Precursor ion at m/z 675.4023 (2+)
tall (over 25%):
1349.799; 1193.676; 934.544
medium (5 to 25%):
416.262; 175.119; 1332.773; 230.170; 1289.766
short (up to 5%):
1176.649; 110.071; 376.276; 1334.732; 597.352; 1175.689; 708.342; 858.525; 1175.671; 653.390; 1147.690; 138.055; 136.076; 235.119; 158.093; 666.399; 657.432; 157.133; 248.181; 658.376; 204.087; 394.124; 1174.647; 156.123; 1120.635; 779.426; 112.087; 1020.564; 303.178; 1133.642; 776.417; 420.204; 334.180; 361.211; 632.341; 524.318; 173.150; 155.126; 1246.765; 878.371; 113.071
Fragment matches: 1349.80 = prec; 934.54 = b4; 416.26 = y3; 175.12 = y1; 230.17 = cleaved tag; 1175.69 = b6; 1147.69 = a6; 158.09 = y1-17; 666.40 = prec-18^2; 112.09 = imm(R-17); 303.18 = y2; 361.21 = b1; 632.34 = y5; 524.32 = b5^2
Match: (tmt)-MK(tmt)TDIQR (confidence 0.95)
Calculated mass: 1348.7903 Da; Precursor mass error: -0.2 ppm; Share of listed intensity explained: 61%; Species: Homo sapiens; Measured neutral mass: 1348.790 Da

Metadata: In terms of species, the sample is from Homo sapiens. The sample: material: esophageal biopsy; multiplexed: Barrett's esophagus, paired adjacent normal and non-Barrett's control biopsies. The enzyme used for digestion was trypsin. MS instrument: Q Exactive HF-X. Fragment m/z values are singly charged equivalents where a charge could be assigned, and as recorded otherwise.